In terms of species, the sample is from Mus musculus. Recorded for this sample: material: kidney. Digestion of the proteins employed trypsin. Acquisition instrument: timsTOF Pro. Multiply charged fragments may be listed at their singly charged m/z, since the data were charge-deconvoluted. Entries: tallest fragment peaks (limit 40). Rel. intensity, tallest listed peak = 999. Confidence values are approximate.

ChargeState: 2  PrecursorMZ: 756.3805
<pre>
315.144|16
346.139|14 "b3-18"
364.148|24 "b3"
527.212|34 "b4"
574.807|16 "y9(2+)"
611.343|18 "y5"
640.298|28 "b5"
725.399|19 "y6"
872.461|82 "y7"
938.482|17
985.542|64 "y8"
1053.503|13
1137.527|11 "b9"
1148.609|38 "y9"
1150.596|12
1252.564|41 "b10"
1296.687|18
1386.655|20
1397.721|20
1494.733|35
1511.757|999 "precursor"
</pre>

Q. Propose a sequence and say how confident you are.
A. DTFYIFNHVDIK, 99%

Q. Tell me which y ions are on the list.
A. y5, y6, y7, y8 and y9.

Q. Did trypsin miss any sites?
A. No missed sites.

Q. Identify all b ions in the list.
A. b3, b4, b5, b9 and b10.